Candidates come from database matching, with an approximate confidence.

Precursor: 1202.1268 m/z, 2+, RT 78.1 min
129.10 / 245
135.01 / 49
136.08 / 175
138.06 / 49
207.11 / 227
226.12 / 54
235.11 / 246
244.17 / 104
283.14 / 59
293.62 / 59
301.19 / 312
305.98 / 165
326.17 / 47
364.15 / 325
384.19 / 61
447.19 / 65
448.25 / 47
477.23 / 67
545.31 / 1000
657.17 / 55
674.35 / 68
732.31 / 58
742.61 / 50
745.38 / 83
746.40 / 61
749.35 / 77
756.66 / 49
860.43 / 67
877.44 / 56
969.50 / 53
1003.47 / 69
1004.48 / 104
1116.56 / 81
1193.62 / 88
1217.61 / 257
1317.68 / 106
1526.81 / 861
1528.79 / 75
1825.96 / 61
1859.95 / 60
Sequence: AYELTGNKPIVTIEEAEPFGPK
How sure: 99%
PTMs: none | Calculated monoisotopic mass: 2402.2369 Da | Intensity explained: 79% | Species: Clostridioides difficile | Stretches of unproven order: A1-Y2, G6-N7, P9-V11, P21-K22
What each peak is: y2 = 244.17, y3 = 301.19, y4 = 448.25, y5 = 545.31, y6 = 674.35, y7 = 745.38, y9 = 1003.47, y10 = 1116.56, y11 = 1217.61, y14 = 1526.81, y17 = 1825.96, b2 = 235.11, b3 = 364.15, b4 = 477.23, b7 = 749.35, b8 = 877.44, y1-18 = 129.10, b7-17 = 732.31, b18-18^2 = 969.50, a2 = 207.11, precursor-17^2 = 1193.62, immonium Y = 136.08

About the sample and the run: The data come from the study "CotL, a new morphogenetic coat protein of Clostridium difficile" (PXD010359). The sample material stems from Clostridioides difficile 630. Spore protein pellets in 8 M urea/100 mM NH4HCO3, sonicated, reduced (TCEP), alkylated (iodoacetamide), digested with Lys-C then trypsin, C18 desalted; nLC-1000 coupled to Q Exactive HF, DDA. Experimental condition: strain: 630; material: spores; extract: total spore proteins, urea 8 M. Protein cleavage by trypsin. The peptide ions were fragmented by HCD; the mass spectrometer was Q Exactive HF.